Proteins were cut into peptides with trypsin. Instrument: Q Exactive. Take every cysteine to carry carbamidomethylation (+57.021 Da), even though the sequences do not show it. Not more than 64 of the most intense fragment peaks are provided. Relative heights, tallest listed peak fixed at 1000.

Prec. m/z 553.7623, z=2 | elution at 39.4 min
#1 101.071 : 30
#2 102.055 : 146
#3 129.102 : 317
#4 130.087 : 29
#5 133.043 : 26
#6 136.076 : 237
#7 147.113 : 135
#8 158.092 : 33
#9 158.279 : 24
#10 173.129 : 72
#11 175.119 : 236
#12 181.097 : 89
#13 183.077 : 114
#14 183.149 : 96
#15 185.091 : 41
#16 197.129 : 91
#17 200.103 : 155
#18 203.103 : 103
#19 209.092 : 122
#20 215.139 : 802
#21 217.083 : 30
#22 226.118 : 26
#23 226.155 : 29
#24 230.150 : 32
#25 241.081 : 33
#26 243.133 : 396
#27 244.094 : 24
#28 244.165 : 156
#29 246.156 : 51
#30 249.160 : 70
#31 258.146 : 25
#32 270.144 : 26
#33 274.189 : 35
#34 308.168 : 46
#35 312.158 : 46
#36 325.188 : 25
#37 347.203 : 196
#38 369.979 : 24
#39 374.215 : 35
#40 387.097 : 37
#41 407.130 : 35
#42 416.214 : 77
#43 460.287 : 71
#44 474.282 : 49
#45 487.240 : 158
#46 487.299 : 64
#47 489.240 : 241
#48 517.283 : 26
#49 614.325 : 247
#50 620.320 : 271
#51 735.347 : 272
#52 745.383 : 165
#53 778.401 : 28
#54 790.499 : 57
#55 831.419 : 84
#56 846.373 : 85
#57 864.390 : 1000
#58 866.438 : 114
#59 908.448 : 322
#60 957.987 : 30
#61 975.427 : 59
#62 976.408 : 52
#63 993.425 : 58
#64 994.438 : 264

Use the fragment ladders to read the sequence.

A precursor at m/z 553.7623 with charge 2+ means a neutral mass of 1105.510 Da.

Starting from water plus a proton (19.018), the y series reads from the C-terminus:
y1 175.119: +156.101 = R
y2 246.156: +71.037 = A
y3 347.203: +101.047 = T
y4 460.287: +113.084 = L/I
y5 620.320: +160.033 = C(+57.02)
y6 735.347: +115.027 = D
y7 864.390: +129.043 = E
y8 993.425: +129.035 = E
From the last y ion to the whole peptide (MH+): 113.09 = L/I

LEEDCITAR, calculated mass 1105.507 Da, is the peptide that was matched. The steps do not tell L from I, so the letters chosen there are not shown by the ladders.

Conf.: 99%
Fragment assignments: 864.390 y_7 | 215.139 a_2 | 243.133 b_2 | 735.347 y_6 | 620.320 y_5 | 175.119 y_1 | 347.203 y_3 | 102.055 Imm-E | 846.373 y_7-H2O | 460.287 y_4 | 975.427 y_8-H2O | 993.425 y_8 | 976.408 y_8-NH3 | 246.156 y_2 | 158.092 y_1-NH3 | 133.043 Imm-C(cam)